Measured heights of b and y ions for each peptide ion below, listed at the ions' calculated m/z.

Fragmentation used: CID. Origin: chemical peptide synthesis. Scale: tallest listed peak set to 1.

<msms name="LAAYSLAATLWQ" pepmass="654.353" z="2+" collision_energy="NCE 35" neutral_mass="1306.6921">
<MZ>185.128 256.166 333.156 419.229 446.240 506.261 547.287 618.325 619.345 689.362 690.382 761.419 802.446 862.467 889.478 975.551 1052.541 1123.578 1161.630 1194.615</MZ>
<intensity>0.008 0.056 0.172 0.131 0.376 0.136 0.648 0.586 0.726 0.350 0.631 1.000 0.074 0.762 0.123 0.338 0.044 0.018 0.613 0.005</intensity>
<ann>"b2" "b3" "y2" "b4" "y3" "b5" "y4" "y5" "b6" "y6" "b7" "b8" "y7" "b9" "y8" "b10" "y9" "y10" "b11" "y11"</ann>
</msms>

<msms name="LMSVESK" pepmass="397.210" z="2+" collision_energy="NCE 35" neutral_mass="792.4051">
<MZ>147.113 234.145 245.132 275.148 332.164 340.668 363.187 431.232 462.256 549.288 560.275 647.307 680.328</MZ>
<intensity>0.004 0.063 0.264 0.002 0.019 0.005 0.013 0.005 0.029 1.000 0.026 0.005 0.080</intensity>
<ann>"y1" "y2" "b2" "y5++" "b3" "y6++" "y3" "b4" "y4" "y5" "b5" "b6" "y6"</ann>
</msms>

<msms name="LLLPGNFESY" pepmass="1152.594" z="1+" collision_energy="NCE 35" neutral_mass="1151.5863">
<MZ>340.259 398.156 437.312 494.334 545.224 608.377 659.267 716.289 755.445 813.341 884.488 926.425 971.520 1039.510</MZ>
<intensity>0.001 0.003 0.002 0.002 0.079 0.009 0.005 0.002 0.030 1.000 0.045 0.327 0.044 0.002</intensity>
<ann>"b3" "y3" "b4" "b5" "y4" "b6" "y5" "y6" "b7" "y7" "b8" "y8" "b9" "y9"</ann>
</msms>

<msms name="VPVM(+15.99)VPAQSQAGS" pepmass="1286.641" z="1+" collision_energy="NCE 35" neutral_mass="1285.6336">
<MZ>443.232 449.199 542.301 577.258 639.353 648.295 710.391 745.348 838.449 844.416 925.481 991.451 1053.540 1090.520 1124.577 1181.598 1187.573</MZ>
<intensity>0.050 0.007 0.131 0.021 0.007 0.009 0.072 1.000 0.183 0.173 0.049 0.053 0.177 0.027 0.332 0.155 0.085</intensity>
<ann>"b4" "y5" "b5" "y6" "b6" "y7" "b7" "y8" "b8" "y9" "b9" "y10" "b10" "y11" "b11" "b12" "y12"</ann>
</msms>

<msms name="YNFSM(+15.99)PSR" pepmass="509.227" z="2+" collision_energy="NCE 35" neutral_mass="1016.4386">
<MZ>175.119 253.623 262.151 278.114 359.204 370.673 425.182 427.695 506.239 593.271 659.249 740.340 756.302 843.334 854.383</MZ>
<intensity>0.025 0.003 0.027 0.504 0.586 0.068 0.219 0.031 0.001 0.518 0.217 1.000 0.004 0.018 0.057</intensity>
<ann>"y1" "y4++" "y2" "b2" "y3" "y6++" "b3" "y7++" "y4" "y5" "b5" "y6" "b6" "b7" "y7"</ann>
</msms>

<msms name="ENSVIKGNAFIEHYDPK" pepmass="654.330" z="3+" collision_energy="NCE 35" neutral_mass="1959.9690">
<MZ>244.093 244.166 261.632 330.161 331.125 336.190 359.193 394.682 430.193 451.224 457.241 522.256 530.775 543.277 560.277 587.317 617.299 645.809 659.315 671.372 720.367 728.394 766.399 788.357 801.899 815.933 842.437 859.449 901.441 907.939 913.474 916.471 1048.510 1060.542 1119.547 1173.626 1233.590 1290.611 1302.669 1439.728 1531.790</MZ>
<intensity>0.091 0.091 0.001 0.002 0.001 0.001 0.002 0.002 0.004 0.004 0.002 0.004 0.005 0.006 0.004 0.004 0.006 0.035 0.003 0.003 0.010 0.004 0.009 0.010 0.006 0.003 0.006 1.000 0.005 0.006 0.003 0.007 0.003 0.002 0.001 0.002 0.001 0.001 0.002 0.001 0.001</intensity>
<ann>"b2" "y2" "y4++" "y5++" "b3" "b6++" "y3" "y6++" "b4" "y7++" "b9++" "y4" "b10++" "b5" "y9++" "b11++" "y10++" "y11++" "y5" "b6" "b13++" "b7" "y13++" "y6" "b14++" "y14++" "b8" "y15++" "y7" "b16++" "b9" "y16++" "y8" "b10" "y9" "b11" "y10" "y11" "b12" "b13" "y13"</ann>
</msms>

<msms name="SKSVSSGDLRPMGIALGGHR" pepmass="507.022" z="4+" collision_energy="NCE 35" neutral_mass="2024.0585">
<MZ>142.745 175.119 180.440 185.103 204.119 213.614 216.134 245.137 260.821 270.156 288.653 303.166 304.501 305.675 312.178 317.164 336.852 339.849 362.217 369.199 372.200 388.885 402.235 426.580 431.219 434.887 456.248 464.922 472.582 489.267 496.261 512.940 533.956 539.305 541.951 552.963 574.974 576.299 603.984 610.342 617.656 623.316 633.320 646.683 651.827 696.880 708.369 723.426 725.391 743.888 748.347 768.907 780.448 800.430 812.423 857.451 861.431 905.473 911.488 969.521 1008.541 1017.532 1114.585</MZ>
<intensity>0.001 0.015 0.002 0.018 0.001 0.028 0.044 0.004 0.013 0.077 0.004 0.006 0.002 0.057 0.016 0.003 0.006 0.003 0.005 0.071 0.004 0.006 0.017 1.000 0.012 0.012 0.010 0.013 0.011 0.081 0.027 0.003 0.008 0.120 0.064 0.013 0.019 0.008 0.324 0.071 0.014 0.014 0.002 0.027 0.204 0.012 0.307 0.004 0.036 0.649 0.131 0.038 0.003 0.029 0.189 0.003 0.001 0.001 0.001 0.001 0.002 0.003 0.001</intensity>
<ann>"y4+++" "y1" "y5+++" "y3++" "y6+++" "y4++" "b2" "b5++" "y8+++" "y5++" "b6++" "b3" "y9+++" "y6++" "y2" "b7++" "y10+++" "b10+++" "y7++" "y3" "b11+++" "y11+++" "b4" "y12+++" "b9++" "b13+++" "y9++" "y13+++" "b14+++" "b5" "b15+++" "y15+++" "b16+++" "y5" "y16+++" "b17+++" "y17+++" "b6" "y18+++" "y6" "b19+++" "b12++" "b7" "y19+++" "b13++" "y13++" "b14++" "y7" "y14++" "b15++" "b8" "y15++" "y8" "b16++" "y16++" "b18++" "b9" "y18++" "y9" "y19++" "y10" "b10" "b11"</ann>
</msms>

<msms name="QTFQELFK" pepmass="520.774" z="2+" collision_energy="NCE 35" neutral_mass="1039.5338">
<MZ>147.113 230.114 294.181 332.687 377.182 406.221 407.265 456.745 505.241 536.308 634.283 664.366 747.367 811.435 894.436 912.483</MZ>
<intensity>0.029 0.082 0.683 0.029 0.100 0.407 0.451 0.019 0.020 1.000 0.019 0.449 0.022 0.422 0.054 0.037</intensity>
<ann>"y1" "b2" "y2" "y5++" "b3" "y6++" "y3" "y7++" "b4" "y4" "b5" "y5" "b6" "y6" "b7" "y7"</ann>
</msms>

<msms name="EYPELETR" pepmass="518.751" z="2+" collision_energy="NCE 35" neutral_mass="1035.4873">
<MZ>175.119 276.167 293.113 372.698 390.166 405.209 454.230 632.293 647.336 744.389 761.335 862.383 907.452</MZ>
<intensity>0.016 0.247 0.094 1.000 0.002 0.168 0.001 0.009 0.034 0.367 0.006 0.003 0.001</intensity>
<ann>"y1" "y2" "b2" "y6++" "b3" "y3" "y7++" "b5" "y5" "y6" "b6" "b7" "y7"</ann>
</msms>